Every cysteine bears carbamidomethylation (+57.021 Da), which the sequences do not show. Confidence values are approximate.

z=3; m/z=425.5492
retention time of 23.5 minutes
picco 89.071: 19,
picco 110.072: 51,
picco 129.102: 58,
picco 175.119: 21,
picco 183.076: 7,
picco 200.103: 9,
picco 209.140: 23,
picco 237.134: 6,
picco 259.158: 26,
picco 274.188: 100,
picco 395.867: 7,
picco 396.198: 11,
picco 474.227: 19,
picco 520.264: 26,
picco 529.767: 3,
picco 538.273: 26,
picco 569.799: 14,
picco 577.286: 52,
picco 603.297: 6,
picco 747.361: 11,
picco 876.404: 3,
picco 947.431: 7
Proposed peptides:
  AQKAEDDDKVR - 99%
PTMs: none
Elemental formula: C51H87N17O21
Calculated mass: 1273.6262 Da
Error: -0.4 ppm
Bonds covered: 7 of 10
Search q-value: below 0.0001
Measured neutral mass: 1273.626 Da
Ion assignments:
y2 274.19
y9(2+) 538.27
y4(2+) 259.16
y1 175.12
y8(2+) 474.23
y6 747.36
b2 200.10
b2-NH3 183.08
y8 947.43
y9-NH3(2+) 529.77
y7 876.40

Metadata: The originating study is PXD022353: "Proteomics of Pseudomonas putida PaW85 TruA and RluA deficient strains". This one is from Pseudomonas putida KT2440. Conditions of this sample: strain: PaW85 (KT2440 isogenic); material: whole cells; genotype: truA deletion; medium: M9 glucose + casamino acids; time: mid-log phase. Enzyme used for proteolysis: trypsin. Instrument used: LTQ Orbitrap XL.